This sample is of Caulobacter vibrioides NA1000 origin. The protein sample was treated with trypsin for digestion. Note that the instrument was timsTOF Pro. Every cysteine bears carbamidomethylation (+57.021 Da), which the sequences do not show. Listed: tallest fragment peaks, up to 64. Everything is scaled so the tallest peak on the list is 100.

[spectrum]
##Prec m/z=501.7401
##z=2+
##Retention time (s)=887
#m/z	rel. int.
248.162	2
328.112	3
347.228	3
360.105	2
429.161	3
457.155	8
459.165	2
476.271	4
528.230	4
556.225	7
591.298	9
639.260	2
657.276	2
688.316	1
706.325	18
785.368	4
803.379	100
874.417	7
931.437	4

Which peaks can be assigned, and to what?
248.162 is y2 +TK, 347.228 is y3 +V, 476.271 is y4 +E, 591.298 is y5 +D, 706.325 is y6 +D, 803.379 is y7 +P, 874.417 is y8 +A, 931.437 is y9 +G, 688.316 is y6-18, 785.368 is y7-18, 328.112 is int(PDD), 360.105 is int(DDE), 457.155 is int(PDDE), 556.225 is int(PDDEV), 657.276 is int(PDDEVT)

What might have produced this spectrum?
AGAPDDEVTK 0.99

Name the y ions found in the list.
y2, y3, y4, y5, y6, y7, y8 and y9.

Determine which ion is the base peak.
The signal at m/z 803.379 is annotated y7: the last 7 residues (PDDEVTK), charge 1+.

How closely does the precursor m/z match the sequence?
Calculation gives m/z 501.7406, hence an error of -0.9 ppm.